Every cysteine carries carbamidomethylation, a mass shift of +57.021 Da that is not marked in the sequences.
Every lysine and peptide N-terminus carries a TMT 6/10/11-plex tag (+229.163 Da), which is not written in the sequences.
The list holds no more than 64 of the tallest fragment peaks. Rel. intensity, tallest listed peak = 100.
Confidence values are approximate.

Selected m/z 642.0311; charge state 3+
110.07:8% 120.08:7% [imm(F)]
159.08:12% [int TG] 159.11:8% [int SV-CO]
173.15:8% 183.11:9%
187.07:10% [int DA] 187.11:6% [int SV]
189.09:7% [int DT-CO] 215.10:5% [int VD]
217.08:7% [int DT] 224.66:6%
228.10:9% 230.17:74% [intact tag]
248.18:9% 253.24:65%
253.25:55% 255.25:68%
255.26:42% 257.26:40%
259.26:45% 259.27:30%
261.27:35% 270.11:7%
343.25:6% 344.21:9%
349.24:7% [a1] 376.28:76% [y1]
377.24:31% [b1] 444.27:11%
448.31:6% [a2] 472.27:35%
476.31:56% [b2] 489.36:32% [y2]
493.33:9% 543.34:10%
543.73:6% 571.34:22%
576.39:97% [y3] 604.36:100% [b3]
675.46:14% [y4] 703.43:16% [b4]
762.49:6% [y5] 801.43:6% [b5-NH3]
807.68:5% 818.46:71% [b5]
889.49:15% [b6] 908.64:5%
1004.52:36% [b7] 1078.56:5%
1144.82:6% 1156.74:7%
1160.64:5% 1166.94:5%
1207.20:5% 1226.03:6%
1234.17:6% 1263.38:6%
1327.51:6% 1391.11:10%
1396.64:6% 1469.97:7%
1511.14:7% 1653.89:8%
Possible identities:
* FVQVDADTGSVSLK	99%
Modified residues: only the fixed ones | Formula: C80[13C]8H144N18[15N]2O27 | Calculated mass: 1923.0719 Da | Bonds covered: 12 of 13 | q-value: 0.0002

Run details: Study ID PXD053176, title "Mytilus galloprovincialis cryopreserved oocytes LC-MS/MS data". The sample was sourced from Mytilus galloprovincialis. The peptides come from proteins digested with trypsin. Instrument for these spectra: LTQ Orbitrap Elite.